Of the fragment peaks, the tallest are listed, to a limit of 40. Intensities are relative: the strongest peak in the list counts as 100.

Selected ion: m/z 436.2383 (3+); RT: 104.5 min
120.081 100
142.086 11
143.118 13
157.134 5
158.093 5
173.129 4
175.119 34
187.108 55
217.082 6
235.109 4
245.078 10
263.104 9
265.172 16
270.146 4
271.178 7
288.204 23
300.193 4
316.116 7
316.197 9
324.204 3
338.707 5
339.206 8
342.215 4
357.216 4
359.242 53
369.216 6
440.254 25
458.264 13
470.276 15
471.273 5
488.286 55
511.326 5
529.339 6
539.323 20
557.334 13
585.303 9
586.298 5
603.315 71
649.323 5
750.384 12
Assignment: GLK[Carboxymethyl]TVFDEAIR
Chance of being right: 0.70
Could also be: none found
Fragment ions: {"175.119": "y1", "288.204": "y2", "359.242": "y3", "488.286": "y4", "603.315": "y5", "750.384": "y6", "357.216": "b3", "458.264": "b4", "557.334": "b5", "158.093": "y1-NH3", "271.178": "y2-NH3", "342.215": "y3-NH3", "470.276": "y4-H2O", "585.303": "y5-H2O", "339.206": "b3-H2O", "440.254": "b4-H2O", "539.323": "b5-H2O", "143.118": "a2", "529.339": "a5", "217.082": "internal DE-CO", "235.109": "internal FD-CO", "245.078": "internal DE", "263.104": "internal FD", "300.193": "internal LK[Carboxymethyl]", "316.116": "internal DEA", "120.081": "F immonium"}

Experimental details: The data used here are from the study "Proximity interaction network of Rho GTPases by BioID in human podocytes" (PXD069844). This sample is of Homo sapiens origin. Sample conditions: material: immortalized podocytes, streptavidin pulldown; treatment: BioID bait Rac1; genotype: wild type. The protein sample was treated with trypsin for digestion. Mass spectrometer: Orbitrap Fusion.